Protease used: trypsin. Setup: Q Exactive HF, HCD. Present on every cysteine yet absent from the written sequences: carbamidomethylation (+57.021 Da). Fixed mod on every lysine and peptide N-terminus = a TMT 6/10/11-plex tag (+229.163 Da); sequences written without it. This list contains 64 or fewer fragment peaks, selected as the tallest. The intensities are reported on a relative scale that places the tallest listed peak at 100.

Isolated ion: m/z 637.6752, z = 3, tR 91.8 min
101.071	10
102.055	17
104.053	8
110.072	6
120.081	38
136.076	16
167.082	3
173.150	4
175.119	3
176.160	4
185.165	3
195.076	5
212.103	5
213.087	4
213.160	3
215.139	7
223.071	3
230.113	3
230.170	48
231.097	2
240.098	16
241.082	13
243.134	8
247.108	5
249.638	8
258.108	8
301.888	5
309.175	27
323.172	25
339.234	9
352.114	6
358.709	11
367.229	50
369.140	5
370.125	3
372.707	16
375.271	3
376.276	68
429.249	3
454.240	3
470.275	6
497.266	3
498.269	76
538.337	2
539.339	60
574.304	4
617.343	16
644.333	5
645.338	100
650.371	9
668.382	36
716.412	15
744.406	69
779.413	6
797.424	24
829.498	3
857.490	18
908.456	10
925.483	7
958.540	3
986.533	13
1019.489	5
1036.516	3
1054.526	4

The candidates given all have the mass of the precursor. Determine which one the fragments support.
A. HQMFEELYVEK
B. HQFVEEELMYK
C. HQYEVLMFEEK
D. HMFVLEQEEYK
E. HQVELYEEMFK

Best fit: D

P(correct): 99%
What each peak is:
  101.071 Q immonium
  102.055 E immonium
  104.053 M immonium
  110.072 H immonium
  120.081 F immonium
  136.076 Y immonium
  185.165 int. VL-28
  213.160 int. VL
  215.139 int. LE-28
  230.113 int. EQ-28
  230.170 intact tag
  240.098 int. EQ-18
  243.134 int. LE
  249.638 b2(2+)
  258.108 int. EQ
  323.172 b3(2+)
  339.234 a1
  367.229 b1
  372.707 b4(2+)
  376.276 y1
  429.249 b5(2+)
  454.240 y5-18(2+)
  470.275 a2
  498.269 b2
  539.339 y2
  617.343 a3
  645.338 b3
  650.371 y3-18
  668.382 y3
  716.412 a4
  744.406 b4
  779.413 y4-18
  797.424 y4
  829.498 a5
  857.490 b5
  908.456 y5-17
  925.483 y5
  958.540 a6
  986.533 b6
  1036.516 y6-18
  1054.526 y6